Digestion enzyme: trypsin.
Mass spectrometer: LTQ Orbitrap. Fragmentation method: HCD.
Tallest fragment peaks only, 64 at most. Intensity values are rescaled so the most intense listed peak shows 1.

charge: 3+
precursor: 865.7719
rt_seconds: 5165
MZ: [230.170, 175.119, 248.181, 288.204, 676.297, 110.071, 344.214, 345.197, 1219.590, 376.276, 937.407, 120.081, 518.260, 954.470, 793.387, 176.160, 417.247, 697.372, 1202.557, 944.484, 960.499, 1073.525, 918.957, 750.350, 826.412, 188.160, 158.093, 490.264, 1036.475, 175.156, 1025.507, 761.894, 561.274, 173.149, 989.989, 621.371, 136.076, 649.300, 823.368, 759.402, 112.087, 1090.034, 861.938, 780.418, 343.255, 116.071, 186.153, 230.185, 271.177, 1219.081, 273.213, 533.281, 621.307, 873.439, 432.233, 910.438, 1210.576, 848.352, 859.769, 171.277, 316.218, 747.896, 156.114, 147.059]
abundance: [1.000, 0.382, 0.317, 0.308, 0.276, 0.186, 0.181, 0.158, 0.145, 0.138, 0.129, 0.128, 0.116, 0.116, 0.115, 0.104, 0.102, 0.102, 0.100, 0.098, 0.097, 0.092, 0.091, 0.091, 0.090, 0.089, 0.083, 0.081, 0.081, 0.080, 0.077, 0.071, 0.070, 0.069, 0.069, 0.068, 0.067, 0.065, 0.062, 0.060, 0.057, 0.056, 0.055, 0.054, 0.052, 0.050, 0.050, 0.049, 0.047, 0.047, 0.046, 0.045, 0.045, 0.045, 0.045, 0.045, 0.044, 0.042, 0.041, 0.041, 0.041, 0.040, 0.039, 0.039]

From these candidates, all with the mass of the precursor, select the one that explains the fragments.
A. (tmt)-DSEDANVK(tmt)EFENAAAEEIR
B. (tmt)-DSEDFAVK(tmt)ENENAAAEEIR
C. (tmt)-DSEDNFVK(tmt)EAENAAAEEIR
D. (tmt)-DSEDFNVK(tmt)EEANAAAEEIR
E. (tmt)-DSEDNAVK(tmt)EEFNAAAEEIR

The answer is D.

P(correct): 99%
What each peak is:
112.087  imm. R-NH3
120.081  imm. F
158.093  y(1)-NH3
175.119  y(1)
230.170  tag ion
271.177  y(2)-NH3
288.204  y(2)
345.197  b(1)
417.247  y(3)
432.233  b(2)
533.281  a(3)
561.274  b(3)
676.297  b(4)
697.372  b(8)^2+
759.402  y(7)
761.894  b(9)^2+
780.418  y(12)^2+
823.368  b(5)
826.412  b(10)^2+
859.769  precursor-H2O^3+
861.938  b(11)^2+
873.439  y(8)
910.438  b(12)-NH3^2+
918.957  b(12)^2+
937.407  b(6)
944.484  y(9)
954.470  b(13)^2+
960.499  y(15)^2+
989.989  b(14)^2+
1025.507  b(15)^2+
1036.475  b(7)
1073.525  y(10)
1090.034  b(16)^2+
1202.557  y(11)